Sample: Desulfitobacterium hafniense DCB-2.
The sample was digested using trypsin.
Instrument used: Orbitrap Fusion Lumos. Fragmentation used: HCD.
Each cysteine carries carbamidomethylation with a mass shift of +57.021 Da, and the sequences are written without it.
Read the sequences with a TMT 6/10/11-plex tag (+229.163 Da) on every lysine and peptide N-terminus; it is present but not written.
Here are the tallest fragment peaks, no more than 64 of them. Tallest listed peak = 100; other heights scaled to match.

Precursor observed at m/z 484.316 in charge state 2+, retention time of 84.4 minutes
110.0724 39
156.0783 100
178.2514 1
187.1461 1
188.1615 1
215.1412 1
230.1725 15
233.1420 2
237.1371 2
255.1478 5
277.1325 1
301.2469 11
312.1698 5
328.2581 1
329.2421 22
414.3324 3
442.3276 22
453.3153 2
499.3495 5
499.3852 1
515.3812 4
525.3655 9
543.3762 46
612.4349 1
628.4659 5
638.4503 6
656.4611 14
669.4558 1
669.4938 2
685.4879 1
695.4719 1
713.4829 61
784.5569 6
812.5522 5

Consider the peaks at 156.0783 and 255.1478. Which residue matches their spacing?
Spacing 99.0695 -> valine (V), residue mass 99.0684.

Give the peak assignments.
156.0783 y1, 255.1478 y2, 312.1698 y3, 329.2421 b1, 442.3276 b2, 543.3762 b3, 656.4611 b4, 713.4829 b5, 812.5522 b6, 237.1371 y2-H2O, 525.3655 b3-H2O, 638.4503 b4-H2O, 695.4719 b5-H2O, 301.2469 a1, 414.3324 a2, 515.3812 a3, 628.4659 a4, 685.4879 a5, 784.5569 a6, 187.1461 internal LT-CO, 215.1412 internal LT, 110.0724 imm(H), 230.1725 tag ion

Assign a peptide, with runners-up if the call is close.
{"VLTIGVH": "confident, 99%"}

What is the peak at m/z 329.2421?
The identity of the m/z 329.2421 peak is b1: the first residue (V), charge 1+.

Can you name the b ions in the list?
b1, b2, b3, b4, b5 and b6.

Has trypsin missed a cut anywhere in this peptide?
No, none.

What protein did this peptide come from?
LUD domain-containing protein (Dhaf_3084, B8G046), residues 164 to 170.